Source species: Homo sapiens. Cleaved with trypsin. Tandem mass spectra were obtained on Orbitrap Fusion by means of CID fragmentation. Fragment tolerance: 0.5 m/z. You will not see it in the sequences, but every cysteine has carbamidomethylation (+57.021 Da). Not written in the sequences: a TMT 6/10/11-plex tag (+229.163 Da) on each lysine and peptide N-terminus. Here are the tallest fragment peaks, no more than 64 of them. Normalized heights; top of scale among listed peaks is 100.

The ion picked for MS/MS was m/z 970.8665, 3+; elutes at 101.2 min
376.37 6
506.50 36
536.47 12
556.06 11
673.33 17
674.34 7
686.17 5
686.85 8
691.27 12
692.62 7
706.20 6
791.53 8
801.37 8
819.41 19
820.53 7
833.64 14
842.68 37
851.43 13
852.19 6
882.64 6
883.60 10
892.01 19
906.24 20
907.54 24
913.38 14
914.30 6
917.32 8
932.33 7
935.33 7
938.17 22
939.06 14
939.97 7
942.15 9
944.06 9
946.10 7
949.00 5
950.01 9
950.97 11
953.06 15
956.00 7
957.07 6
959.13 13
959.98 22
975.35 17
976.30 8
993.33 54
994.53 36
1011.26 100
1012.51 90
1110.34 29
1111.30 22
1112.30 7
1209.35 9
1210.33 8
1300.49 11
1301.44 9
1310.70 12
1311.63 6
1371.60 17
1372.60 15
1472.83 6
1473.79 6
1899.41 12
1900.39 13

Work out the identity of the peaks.
1011.26  y6
993.33  b9
842.68  b16-H2O²⁺
506.50  y6²⁺
1110.34  y7 or b21-H2O²⁺
959.98  y15²⁺
906.24  b8
819.41  b7
892.01  b17-H2O²⁺
673.33  y3
1371.60  b13
975.35  b9-H2O
1372.60  b13+i
851.43  b16²⁺
1310.70  y9
556.06  y7²⁺
1300.49  b12
1301.44  b12+i
1209.35  y8
686.85  b13²⁺
1210.33  y8+i
976.30  b9-H2O+i
674.34  y3+i
820.53  b7+i
1472.83  b14
1311.63  y9+i
706.20  b6
1473.79  b14+i

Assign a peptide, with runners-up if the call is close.
SSSGTGLSSPPLATQTVVPLQHCK
Confidence: 99%

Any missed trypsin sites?
Missed cleavages: none.